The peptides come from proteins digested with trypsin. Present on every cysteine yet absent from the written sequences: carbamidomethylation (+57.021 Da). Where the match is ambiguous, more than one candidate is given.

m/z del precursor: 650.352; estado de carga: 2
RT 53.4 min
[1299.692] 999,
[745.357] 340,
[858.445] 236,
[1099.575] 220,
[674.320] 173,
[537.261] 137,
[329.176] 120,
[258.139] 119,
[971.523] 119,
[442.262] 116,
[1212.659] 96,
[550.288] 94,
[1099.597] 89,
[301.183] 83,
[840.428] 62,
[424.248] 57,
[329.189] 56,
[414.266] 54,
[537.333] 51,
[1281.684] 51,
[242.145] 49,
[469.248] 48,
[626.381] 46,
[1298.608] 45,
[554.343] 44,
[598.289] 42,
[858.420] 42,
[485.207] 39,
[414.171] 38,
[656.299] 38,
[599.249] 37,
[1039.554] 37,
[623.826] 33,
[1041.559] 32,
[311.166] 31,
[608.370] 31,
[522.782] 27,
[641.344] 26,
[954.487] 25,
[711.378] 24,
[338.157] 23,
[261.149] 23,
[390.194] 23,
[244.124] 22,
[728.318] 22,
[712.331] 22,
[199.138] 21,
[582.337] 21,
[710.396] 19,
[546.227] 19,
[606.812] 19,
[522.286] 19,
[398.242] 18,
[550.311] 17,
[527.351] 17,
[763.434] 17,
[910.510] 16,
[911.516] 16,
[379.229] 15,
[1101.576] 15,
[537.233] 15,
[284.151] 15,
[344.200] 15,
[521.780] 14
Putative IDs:
  SLGALLAHFENK, probability 0.99
Monoisotopic mass: 1298.6983 Da; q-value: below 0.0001; Stretches of unproven order: N11-K12
Explained peaks: int LGA = 242.145 | y2-NH3 = 244.124 | b3 = 258.139 | y2 = 261.149 | a4 = 301.183 | b4-H2O = 311.166 | b4 = 329.176 | y3 = 390.194 | int HFE = 414.171 | a5 = 414.266 | b5-H2O = 424.248 | b5 = 442.262 | int LAHF = 469.248 | int AHFE = 485.207 | y9++ = 521.780 | y9++ M+1 = 522.286 | y4 = 537.261 | b6-H2O = 537.333 | y10++ = 550.288 | b7-H2O = 608.370 | b7 = 626.381 | parent-H2O++ = 641.344 | y5-H2O = 656.299 | y5 = 674.320 | y6-NH3 = 728.318 | y6 = 745.357 | b8 = 763.434 | y7-H2O = 840.428 | y7 = 858.445 | b9 = 910.510 | b9 M+1 = 911.516 | y8-NH3 = 954.487 | y8 = 971.523 | b10 = 1039.554 | y10 = 1099.597 | y11 = 1212.659 | parent = 1299.692